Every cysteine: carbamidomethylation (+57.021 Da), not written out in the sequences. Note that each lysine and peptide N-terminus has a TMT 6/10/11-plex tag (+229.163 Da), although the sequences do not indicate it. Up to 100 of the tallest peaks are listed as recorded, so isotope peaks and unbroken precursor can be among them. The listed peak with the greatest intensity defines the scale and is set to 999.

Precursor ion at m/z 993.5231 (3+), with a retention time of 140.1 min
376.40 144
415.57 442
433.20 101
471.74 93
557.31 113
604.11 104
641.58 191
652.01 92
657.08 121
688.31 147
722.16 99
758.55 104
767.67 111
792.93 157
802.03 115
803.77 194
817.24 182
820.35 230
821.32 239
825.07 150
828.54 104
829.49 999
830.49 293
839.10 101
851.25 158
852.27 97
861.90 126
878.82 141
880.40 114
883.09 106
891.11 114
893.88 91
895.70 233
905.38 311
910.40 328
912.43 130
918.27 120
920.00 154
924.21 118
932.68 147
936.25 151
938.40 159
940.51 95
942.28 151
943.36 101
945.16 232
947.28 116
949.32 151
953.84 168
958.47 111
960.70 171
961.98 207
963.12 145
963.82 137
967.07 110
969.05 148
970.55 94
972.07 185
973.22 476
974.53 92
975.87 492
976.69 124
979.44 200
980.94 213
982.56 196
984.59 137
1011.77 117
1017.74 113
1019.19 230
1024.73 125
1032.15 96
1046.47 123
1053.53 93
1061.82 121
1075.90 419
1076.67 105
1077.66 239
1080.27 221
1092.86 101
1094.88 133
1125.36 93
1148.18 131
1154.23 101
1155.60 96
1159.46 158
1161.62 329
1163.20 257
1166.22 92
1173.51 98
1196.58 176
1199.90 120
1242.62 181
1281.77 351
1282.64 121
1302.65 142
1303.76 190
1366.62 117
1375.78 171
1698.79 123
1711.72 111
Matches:
* AVQEYPCLIACYPNAGLPN(+0.98)ALGK (probable)
Precursor mass error: +0.9 ppm
Bond coverage: 8 of 22
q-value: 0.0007
Protein match: Methionine synthase (PAPYR_5128, A0ABQ8UIL1)
Location: 262-284
Protein's organism: Paratrimastix pyriformis
Stretches of unproven order: A1-E4, P6-I9, A10-Y12, P13-G16, P18-L21
Labelled peaks: y1 376.40, y2 433.20, y6 829.49, y6^2+ 415.57, y11 1281.77, y11^2+ 641.58, y18^2+ 1080.27, y19^2+ 1161.62, b9 1303.76, b16^2+ 1019.19, b17^2+ 1075.90, y8-17 982.56, y6 13C 830.49, y11 13C 1282.64

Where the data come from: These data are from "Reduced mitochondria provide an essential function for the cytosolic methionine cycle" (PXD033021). The sample was sourced from Paratrimastix pyriformis. The sample: material: cells; tmt channels: differential centrifugation subcellular fractions (LOPIT). Proteolytic enzyme: trypsin. Instrument: Orbitrap Fusion, CID. MS2 resolution: low (0.5 m/z tolerance).